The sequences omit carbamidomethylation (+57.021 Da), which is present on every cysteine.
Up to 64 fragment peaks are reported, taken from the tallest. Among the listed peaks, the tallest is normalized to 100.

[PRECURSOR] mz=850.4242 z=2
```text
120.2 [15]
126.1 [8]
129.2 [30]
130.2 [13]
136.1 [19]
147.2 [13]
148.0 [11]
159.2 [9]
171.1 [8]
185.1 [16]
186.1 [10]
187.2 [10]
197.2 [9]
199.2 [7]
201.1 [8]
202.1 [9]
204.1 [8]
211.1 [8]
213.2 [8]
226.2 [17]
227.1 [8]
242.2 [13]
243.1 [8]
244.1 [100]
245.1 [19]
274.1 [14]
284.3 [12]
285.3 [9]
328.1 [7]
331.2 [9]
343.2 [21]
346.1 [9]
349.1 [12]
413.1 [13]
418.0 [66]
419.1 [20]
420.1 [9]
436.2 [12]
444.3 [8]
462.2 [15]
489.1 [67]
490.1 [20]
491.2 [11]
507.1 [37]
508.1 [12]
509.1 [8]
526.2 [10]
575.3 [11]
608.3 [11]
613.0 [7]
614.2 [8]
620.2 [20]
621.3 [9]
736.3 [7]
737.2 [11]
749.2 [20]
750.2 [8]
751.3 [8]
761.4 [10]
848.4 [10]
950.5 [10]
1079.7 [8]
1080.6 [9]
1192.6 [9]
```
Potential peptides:
1. KTNYLVM(ox)GRDSGQSK, firm, 99%
Chemical formula: C70H118N22O25S; Intensity explained: 29%; Order not shown by the fragments: K1-T2, N3-Y4, V6-M7, G8-S14
Fragment ions: Y immonium at 136.1; y1 at 147.2; a2 at 202.1; b2-NH3 at 213.2; y8++ at 418.0; b4-H2O at 489.1; b4 at 507.1; b4 isotope at 508.1; b5 at 620.2; y13++ at 736.3; b7-H2O at 848.4; y10 at 1080.6

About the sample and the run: Taxonomy: Homo sapiens. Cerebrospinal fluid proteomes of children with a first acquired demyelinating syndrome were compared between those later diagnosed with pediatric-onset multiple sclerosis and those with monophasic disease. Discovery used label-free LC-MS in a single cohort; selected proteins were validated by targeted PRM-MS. The sample: material: cerebrospinal fluid; time: first demyelinating attack. Protease: trypsin. Data acquired on Orbitrap Fusion. Fragment tolerance: 0.5 m/z.